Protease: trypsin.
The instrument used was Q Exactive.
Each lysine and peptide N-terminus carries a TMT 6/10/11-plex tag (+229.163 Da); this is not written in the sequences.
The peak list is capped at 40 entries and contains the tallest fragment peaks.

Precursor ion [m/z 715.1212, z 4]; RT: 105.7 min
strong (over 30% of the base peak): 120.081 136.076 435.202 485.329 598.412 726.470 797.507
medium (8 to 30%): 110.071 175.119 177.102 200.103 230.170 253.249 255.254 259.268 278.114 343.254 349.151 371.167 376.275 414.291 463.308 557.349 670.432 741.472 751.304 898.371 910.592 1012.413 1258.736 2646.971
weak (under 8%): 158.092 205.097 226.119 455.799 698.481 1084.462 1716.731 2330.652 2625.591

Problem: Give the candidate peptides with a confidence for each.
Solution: LAAIQALYNALGFAQANFSNDMER
Chance of being right: 99%
Close rivals: -

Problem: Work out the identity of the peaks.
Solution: y1 at 175.119, y3 at 435.202, y6 at 751.304, y7 at 898.371, y8 at 1012.413, b1 at 343.254, b2 at 414.291, b3 at 485.329, b4 at 598.412, b5 at 726.470, b6 at 797.507, b7 at 910.592, b10 at 1258.736, y1-NH3 at 158.092, a5 at 698.481, internal-GF-CO at 177.102, internal-QA at 200.103, internal-GF at 205.097, internal-YN at 278.114, internal-YNA at 349.151, imm. F at 120.081, imm. Y at 136.076, whole tag at 230.170

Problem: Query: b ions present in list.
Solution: b1, b2, b3, b4, b5, b6, b7 and b10.